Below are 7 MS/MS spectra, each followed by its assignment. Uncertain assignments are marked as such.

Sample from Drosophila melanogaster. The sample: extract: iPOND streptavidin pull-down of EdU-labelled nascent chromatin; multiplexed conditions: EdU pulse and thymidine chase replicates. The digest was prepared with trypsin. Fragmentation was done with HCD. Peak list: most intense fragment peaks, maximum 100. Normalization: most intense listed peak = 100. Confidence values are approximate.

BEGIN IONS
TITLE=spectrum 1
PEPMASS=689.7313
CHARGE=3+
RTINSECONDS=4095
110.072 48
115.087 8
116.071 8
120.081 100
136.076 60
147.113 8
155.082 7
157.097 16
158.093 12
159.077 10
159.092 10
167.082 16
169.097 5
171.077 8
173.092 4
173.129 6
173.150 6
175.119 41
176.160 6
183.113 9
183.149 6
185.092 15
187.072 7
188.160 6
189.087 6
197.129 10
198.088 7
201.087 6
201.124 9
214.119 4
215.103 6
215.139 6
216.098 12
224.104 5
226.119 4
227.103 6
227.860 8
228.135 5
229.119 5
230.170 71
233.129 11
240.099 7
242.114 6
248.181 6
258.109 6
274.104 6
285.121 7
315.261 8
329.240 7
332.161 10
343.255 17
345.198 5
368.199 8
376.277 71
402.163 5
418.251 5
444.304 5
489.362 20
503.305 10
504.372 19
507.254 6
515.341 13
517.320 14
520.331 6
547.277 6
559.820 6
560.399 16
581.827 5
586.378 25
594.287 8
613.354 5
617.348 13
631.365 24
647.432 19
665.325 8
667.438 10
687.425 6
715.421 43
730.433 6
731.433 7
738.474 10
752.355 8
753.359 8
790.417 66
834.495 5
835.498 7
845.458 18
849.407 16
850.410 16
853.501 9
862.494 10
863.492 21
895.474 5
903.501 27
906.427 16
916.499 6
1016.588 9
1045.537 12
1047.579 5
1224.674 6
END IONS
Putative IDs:
1) [TMT6plex]-STVTGDLLTSSQSALK[TMT6plex] isolated at M+1: 0.99
Modifications: a TMT 6/10/11-plex tag on the N-terminus and a TMT 6/10/11-plex tag on K16
Formula: C83[13C]8H158N20[15N]2O31
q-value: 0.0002
Ions assigned: [(376.28, "y1"), (489.36, "y2"), (560.40, "y3"), (647.43, "y4"), (418.25, "b2"), (517.32, "b3"), (790.42, "b6"), (903.50, "b7"), (1016.59, "b8"), (230.17, "cleaved tag")]

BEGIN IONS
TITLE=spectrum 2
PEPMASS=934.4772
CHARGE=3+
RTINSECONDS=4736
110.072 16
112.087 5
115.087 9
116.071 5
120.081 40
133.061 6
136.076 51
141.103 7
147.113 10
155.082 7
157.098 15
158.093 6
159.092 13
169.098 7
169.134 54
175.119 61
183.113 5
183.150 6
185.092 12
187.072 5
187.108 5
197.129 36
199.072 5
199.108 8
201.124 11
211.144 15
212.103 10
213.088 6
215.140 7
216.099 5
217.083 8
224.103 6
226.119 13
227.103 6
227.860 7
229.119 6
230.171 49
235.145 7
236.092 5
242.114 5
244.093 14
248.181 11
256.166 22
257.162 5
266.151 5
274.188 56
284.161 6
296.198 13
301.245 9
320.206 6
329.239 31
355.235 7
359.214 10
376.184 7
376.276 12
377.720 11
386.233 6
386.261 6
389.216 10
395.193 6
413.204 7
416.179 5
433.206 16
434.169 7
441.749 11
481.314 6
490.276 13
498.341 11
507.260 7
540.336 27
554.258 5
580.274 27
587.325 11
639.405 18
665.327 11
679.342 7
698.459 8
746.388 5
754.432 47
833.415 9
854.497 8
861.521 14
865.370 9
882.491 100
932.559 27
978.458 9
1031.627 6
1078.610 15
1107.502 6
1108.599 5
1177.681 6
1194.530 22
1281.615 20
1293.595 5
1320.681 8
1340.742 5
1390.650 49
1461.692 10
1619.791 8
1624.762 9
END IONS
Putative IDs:
1) [TMT6plex]-VPNVDQPVVYAPVSELTD[Dehydrated]YDDVR: 0.40
2) [TMT6plex]-VPNVDQPVVYAPVSELTDYD[Dehydrated]DVR: 0.40
3) [TMT6plex]-VPNVDQPVVYAPVSELT[Dehydrated]DYDDVR: 0.10
Localization is not certain.
From protein: Dipeptidase B, isoform A (Dip-B, Q9VFQ9)
Residues: 60-82
Ions assigned for the leading candidate: [(175.12, "y1"), (274.19, "y2"), (389.22, "y3"), (865.37, "y7"), (978.46, "y8"), (1107.50, "y9"), (554.26, "y9^2"), (1194.53, "y10"), (1293.60, "y11"), (1390.65, "y12"), (1461.69, "y13"), (1624.76, "y14"), (329.24, "b1"), (540.34, "b3"), (639.41, "b4"), (754.43, "b5"), (882.49, "b6"), (1078.61, "b8"), (1177.68, "b9"), (1340.74, "b10"), (158.09, "y1-NH3"), (257.16, "y2-NH3"), (301.25, "a1"), (854.50, "a6"), (141.10, "int. AP-CO"), (169.10, "int. AP"), (169.13, "int. PV-CO"), (187.11, "int. VS"), (197.13, "int. PV"), (199.07, "int. TD[Dehydrated]"), (212.10, "int. PN"), (215.14, "int. LT"), (216.10, "int. DQ-CO"), (217.08, "int. SE"), (226.12, "int. QP"), (244.09, "int. DQ"), (266.15, "int. PVS-H2O"), (284.16, "int. PVS"), (296.20, "int. PVV"), (413.20, "int. PVSE"), (112.09, "imm R-NH3"), (136.08, "imm Y"), (230.17, "cleaved tag")]

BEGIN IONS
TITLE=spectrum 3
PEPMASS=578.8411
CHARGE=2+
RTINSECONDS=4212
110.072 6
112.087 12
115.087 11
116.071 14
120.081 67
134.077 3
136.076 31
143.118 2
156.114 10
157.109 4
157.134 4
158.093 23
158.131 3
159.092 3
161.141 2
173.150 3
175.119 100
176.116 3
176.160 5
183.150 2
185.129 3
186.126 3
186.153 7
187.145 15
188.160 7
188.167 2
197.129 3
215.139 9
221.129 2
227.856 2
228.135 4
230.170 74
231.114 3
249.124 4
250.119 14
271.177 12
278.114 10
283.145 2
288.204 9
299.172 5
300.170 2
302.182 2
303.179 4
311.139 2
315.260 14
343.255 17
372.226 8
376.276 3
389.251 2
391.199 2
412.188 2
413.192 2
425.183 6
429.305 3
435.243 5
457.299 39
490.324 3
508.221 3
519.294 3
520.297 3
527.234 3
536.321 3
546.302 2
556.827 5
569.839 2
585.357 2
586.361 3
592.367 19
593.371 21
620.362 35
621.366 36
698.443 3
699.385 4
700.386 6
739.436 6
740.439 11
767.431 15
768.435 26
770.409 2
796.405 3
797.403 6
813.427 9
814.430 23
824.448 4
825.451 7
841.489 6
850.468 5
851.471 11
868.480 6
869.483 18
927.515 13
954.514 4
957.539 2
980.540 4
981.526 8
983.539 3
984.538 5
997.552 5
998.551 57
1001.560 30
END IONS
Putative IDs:
1) [TMT6plex]-INYFTLR isolated at M+1: 0.99
Modifications: a TMT 6/10/11-plex tag on the N-terminus
Formula: C52[13C]4H87N12[15N]O13
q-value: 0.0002
From protein: Evolutionarily conserved signaling intermediate in Toll pathway, mitochondrial (ECSIT, Q9U6M0)
Residues: 276-282
Ions assigned: [(175.12, "y1"), (288.20, "y2"), (389.25, "y3"), (536.32, "y4"), (699.39, "y5"), (813.43, "y6"), (343.26, "b1"), (457.30, "b2"), (620.36, "b3"), (767.43, "b4"), (868.48, "b5"), (157.11, "y1-H2O"), (158.09, "y1-NH3"), (271.18, "y2-NH3"), (372.23, "y3-NH3"), (519.29, "y4-NH3"), (796.41, "y6-NH3"), (850.47, "b5-H2O"), (315.26, "a1"), (429.31, "a2"), (592.37, "a3"), (739.44, "a4"), (187.15, "int. TL-CO"), (197.13, "int. TL-H2O"), (215.14, "int. TL"), (221.13, "int. FT-CO"), (231.11, "int. FT-H2O"), (249.12, "int. FT"), (250.12, "int. NY-CO"), (278.11, "int. NY"), (283.15, "int. YF-CO"), (311.14, "int. YF"), (412.19, "int. YFT"), (425.18, "int. NYF"), (112.09, "imm R-NH3"), (120.08, "imm F"), (136.08, "imm Y"), (230.17, "cleaved tag"), (520.30, "y4-NH3 isotope"), (593.37, "a3 isotope"), (621.37, "b3 isotope"), (700.39, "y5 isotope"), (740.44, "a4 isotope"), (768.44, "b4 isotope"), (797.40, "y6-NH3 isotope"), (814.43, "y6 isotope"), (851.47, "b5-H2O isotope"), (869.48, "b5 isotope")]

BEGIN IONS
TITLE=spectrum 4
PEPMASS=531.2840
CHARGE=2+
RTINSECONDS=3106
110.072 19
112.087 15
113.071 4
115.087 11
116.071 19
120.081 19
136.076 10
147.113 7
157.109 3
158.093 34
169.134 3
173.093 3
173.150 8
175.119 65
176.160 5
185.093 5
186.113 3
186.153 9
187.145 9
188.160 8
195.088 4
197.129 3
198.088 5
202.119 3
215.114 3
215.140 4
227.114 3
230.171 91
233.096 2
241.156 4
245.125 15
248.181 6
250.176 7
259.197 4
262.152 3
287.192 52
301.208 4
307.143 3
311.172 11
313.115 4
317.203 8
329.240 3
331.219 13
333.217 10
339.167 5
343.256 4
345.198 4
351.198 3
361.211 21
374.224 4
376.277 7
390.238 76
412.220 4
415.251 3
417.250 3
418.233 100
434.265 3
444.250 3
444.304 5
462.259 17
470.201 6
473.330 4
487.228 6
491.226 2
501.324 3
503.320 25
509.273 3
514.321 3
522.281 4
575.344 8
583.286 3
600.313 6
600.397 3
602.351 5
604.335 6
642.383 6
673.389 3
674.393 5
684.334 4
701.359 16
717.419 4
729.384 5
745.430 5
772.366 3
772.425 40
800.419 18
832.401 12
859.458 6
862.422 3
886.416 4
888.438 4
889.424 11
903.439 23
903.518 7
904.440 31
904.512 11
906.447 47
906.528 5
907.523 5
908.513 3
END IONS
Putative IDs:
1) [TMT6plex]-MTID[Dehydrated]GASR: 0.90
Modifications: a TMT 6/10/11-plex tag on the N-terminus and dehydration on D4
Formula: C41[13C]4H77N12[15N]O14S
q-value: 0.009
Ions assigned: [(175.12, "y1"), (262.15, "y2"), (487.23, "y5"), (600.31, "y6"), (701.36, "y7"), (361.21, "b1"), (462.26, "b2"), (575.34, "b3"), (729.38, "b5"), (800.42, "b6"), (157.11, "y1-H2O"), (158.09, "y1-NH3"), (245.13, "y2-NH3"), (470.20, "y5-NH3"), (583.29, "y6-NH3"), (684.33, "y7-NH3"), (444.25, "b2-H2O"), (333.22, "a1"), (434.27, "a2"), (772.43, "a6"), (522.28, "precursor-H2O^2"), (313.12, "int. D[Dehydrated]GAS"), (339.17, "int. ID[Dehydrated]GA"), (112.09, "imm R-NH3"), (230.17, "cleaved tag")]

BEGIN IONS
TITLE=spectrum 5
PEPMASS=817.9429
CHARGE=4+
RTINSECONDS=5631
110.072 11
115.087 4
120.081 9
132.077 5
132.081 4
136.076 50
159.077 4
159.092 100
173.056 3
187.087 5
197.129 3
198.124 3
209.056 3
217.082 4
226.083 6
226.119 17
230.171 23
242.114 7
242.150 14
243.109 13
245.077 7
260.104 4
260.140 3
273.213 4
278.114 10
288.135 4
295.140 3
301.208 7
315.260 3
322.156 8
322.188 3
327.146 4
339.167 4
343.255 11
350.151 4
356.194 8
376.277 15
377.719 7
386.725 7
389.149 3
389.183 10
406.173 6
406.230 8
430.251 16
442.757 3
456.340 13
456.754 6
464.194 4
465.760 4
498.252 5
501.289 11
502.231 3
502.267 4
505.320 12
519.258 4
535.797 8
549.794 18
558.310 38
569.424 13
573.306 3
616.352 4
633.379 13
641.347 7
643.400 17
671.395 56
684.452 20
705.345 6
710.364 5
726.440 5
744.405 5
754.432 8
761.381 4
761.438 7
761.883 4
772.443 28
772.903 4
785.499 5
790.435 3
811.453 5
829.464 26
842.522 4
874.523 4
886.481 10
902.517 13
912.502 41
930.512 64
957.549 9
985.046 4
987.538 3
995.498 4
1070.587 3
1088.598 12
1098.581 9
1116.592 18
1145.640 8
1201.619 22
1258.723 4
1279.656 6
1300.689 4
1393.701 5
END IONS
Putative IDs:
1) [TMT6plex]-ILIDTGDEDVPQYIAHLGDVLQQEK[TMT6plex] isolated at M+1: 0.98
Modifications: a TMT 6/10/11-plex tag on the N-terminus and a TMT 6/10/11-plex tag on K25
Formula: C140[13C]8H237N33[15N]2O47
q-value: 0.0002
From protein: Beta-lactamase-like protein 2 homolog (CG12375, Q9VLS9)
Residues: 42-66
Ions assigned: [(376.28, "y1"), (505.32, "y2"), (633.38, "y3"), (761.44, "y4"), (874.52, "y5"), (1145.64, "y8"), (1258.72, "y9"), (343.26, "b1"), (456.34, "b2"), (569.42, "b3"), (684.45, "b4"), (785.50, "b5"), (842.52, "b6"), (957.55, "b7"), (1201.62, "b9"), (1300.69, "b10"), (616.35, "y3-NH3"), (744.41, "y4-NH3"), (315.26, "a1"), (322.19, "int. IAH"), (389.18, "int. PQY"), (502.27, "int. PQYI"), (573.31, "int. PQYIA"), (710.36, "int. PQYIAH"), (110.07, "imm H"), (136.08, "imm Y"), (230.17, "cleaved tag")]

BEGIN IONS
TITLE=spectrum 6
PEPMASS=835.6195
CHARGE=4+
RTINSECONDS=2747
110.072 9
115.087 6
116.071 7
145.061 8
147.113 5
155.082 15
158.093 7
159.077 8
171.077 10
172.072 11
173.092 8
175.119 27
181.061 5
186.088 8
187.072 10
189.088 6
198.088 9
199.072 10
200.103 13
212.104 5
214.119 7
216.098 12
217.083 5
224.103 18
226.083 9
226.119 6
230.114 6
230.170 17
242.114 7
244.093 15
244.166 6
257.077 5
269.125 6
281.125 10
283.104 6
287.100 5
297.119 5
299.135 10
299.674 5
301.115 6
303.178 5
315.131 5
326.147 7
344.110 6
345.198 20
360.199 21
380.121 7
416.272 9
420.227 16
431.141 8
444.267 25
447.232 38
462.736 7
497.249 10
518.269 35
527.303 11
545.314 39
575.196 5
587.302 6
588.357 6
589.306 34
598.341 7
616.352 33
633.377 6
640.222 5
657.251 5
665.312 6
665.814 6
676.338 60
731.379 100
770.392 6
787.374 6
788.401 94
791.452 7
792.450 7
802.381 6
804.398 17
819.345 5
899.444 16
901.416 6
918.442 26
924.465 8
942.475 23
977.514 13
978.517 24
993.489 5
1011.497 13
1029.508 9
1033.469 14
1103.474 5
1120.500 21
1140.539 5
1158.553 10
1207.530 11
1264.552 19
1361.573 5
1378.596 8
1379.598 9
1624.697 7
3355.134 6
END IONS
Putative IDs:
1) [TMT6plex]-DVTADGPGSENGDAGAAGSTN[Deamidated]GSSDNQSAASGQR isolated at M+1: 0.45
2) [TMT6plex]-DVTADGPGSEN[Deamidated]GDAGAAGSTNGSSDNQSAASGQR isolated at M+1: 0.25
3) [TMT6plex]-DVTADGPGSENGDAGAAGSTNGSSDNQSAASGQR isolated at M+2: 0.15
The extra dalton could be deamidation or an isotope peak.
From protein: RNA-binding protein squid (sqd, Q08473)
Residues: 19-52
Ions assigned for the leading candidate: [(175.12, "y1"), (303.18, "y2"), (360.20, "y3"), (447.23, "y4"), (518.27, "y5"), (589.31, "y6"), (676.34, "y7"), (804.40, "y8"), (918.44, "y9"), (1033.47, "y10"), (1120.50, "y11"), (1207.53, "y12"), (1264.55, "y13"), (1624.70, "y17"), (345.20, "b1"), (444.27, "b2"), (545.31, "b3"), (616.35, "b4"), (731.38, "b5"), (788.40, "b6"), (942.48, "b8"), (1029.51, "b9"), (1158.55, "b10"), (158.09, "y1-NH3"), (787.37, "y8-NH3"), (901.42, "y9-NH3"), (1103.47, "y11-NH3"), (1361.57, "y14-H2O"), (527.30, "b3-H2O"), (598.34, "b4-H2O"), (770.39, "b6-H2O"), (924.47, "b8-H2O"), (1011.50, "b9-H2O"), (1140.54, "b10-H2O"), (416.27, "a2"), (588.36, "a4"), (145.06, "int. GS"), (155.08, "int. GP"), (159.08, "int. SA"), (171.08, "int. ST-H2O"), (172.07, "int. NG"), (173.09, "int. TA"), (186.09, "int. GQ"), (187.07, "int. AD"), (189.09, "int. ST"), (198.09, "int. QS-H2O"), (199.07, "int. SE-H2O"), (200.10, "int. AGA"), (212.10, "int. GPG"), (216.10, "int. QS"), (217.08, "int. SE"), (224.10, "int. PGS-H2O"), (226.08, "int. EN-H2O"), (230.11, "int. SAA"), (242.11, "int. PGS"), (244.09, "int. EN"), (283.10, "int. ENG-H2O"), (287.10, "int. NGD"), (299.14, "int. GPGS"), (301.12, "int. ENG"), (315.13, "int. DAGA"), (230.17, "cleaved tag")]

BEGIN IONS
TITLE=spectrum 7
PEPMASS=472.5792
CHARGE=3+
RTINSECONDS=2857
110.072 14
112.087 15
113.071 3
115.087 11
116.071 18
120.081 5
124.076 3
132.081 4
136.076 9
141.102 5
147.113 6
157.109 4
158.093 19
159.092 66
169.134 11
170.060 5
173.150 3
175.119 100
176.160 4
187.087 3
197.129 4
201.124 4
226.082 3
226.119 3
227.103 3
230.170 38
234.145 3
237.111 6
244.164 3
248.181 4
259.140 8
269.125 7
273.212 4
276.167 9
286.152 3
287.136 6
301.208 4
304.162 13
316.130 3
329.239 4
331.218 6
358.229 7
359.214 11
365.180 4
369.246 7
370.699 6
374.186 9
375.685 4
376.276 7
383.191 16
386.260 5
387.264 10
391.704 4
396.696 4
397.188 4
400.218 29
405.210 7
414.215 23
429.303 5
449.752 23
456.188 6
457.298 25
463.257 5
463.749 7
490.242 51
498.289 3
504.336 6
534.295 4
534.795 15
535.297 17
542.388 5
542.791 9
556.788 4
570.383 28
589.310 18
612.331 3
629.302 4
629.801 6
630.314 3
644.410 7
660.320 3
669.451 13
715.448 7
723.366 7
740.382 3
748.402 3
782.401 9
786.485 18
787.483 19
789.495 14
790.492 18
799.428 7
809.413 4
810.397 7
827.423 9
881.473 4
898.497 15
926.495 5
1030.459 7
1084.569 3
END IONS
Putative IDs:
1) [TMT6plex]-RED[Dehydrated]QSVWER: 0.90
Modifications: a TMT 6/10/11-plex tag on the N-terminus and dehydration on D3
Formula: C58[13C]4H95N18[15N]O19
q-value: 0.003
Ions assigned: [(175.12, "y1"), (304.16, "y2"), (490.24, "y3"), (589.31, "y4"), (1030.46, "y8"), (612.33, "b3"), (370.70, "b4^2"), (827.42, "b5"), (414.22, "b5^2"), (926.50, "b6"), (463.75, "b6^2"), (556.79, "b7^2"), (157.11, "y1-H2O"), (158.09, "y1-NH3"), (286.15, "y2-H2O"), (287.14, "y2-NH3"), (237.11, "y3-NH3^2"), (498.29, "b2-NH3"), (723.37, "b4-NH3"), (809.41, "b5-H2O"), (810.40, "b5-NH3"), (405.21, "b5-H2O^2"), (799.43, "a5"), (898.50, "a6"), (112.09, "imm R-NH3"), (159.09, "imm W"), (230.17, "cleaved tag")]